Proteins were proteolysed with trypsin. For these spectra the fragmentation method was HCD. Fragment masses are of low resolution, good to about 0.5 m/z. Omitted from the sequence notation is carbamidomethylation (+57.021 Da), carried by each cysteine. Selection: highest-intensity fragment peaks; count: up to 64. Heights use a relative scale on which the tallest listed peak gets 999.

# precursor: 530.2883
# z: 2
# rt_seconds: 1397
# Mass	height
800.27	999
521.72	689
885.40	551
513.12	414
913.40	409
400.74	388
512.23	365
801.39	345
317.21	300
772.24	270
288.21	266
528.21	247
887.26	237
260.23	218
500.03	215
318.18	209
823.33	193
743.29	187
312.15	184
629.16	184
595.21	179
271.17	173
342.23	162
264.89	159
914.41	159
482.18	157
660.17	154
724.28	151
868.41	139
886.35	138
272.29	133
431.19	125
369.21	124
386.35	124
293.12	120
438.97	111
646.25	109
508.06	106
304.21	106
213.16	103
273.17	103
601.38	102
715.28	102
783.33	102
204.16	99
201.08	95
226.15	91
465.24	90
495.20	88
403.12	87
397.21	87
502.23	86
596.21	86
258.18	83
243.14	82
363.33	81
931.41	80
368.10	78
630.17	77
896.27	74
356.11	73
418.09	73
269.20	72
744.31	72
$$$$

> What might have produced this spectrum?
RNAWTNGLK
Match confidence: 0.99

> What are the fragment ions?
a2+ or y2-NH3+ 243.14, y2+ 260.23, b2+ 271.17, y3+ 317.21, b3+ 342.23, b7++ 400.74, y4+ 431.19, precursor-H2O++ 521.72, b4+ 528.21, b5+ 629.16, b5+ M+1 630.17, b6+ 743.29, b6+ M+1 744.31, b7-NH3+ 783.33, b7+ 800.27, b7+ M+1 801.39, b8-NH3+ 896.27, b8+ 913.40, b8+ M+1 914.41

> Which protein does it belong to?
Phosphoserine phosphatase (serB, P94512), residues 97 to 105.

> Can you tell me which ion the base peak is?
m/z 800.27 is labelled b7+, which refers to the first 7 residues (RNAWTNG), charge 1+.

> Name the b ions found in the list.
b2, b3, b4, b5, b6, b7 and b8.

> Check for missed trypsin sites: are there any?
Yes, 1; the enzyme did not cut after R1.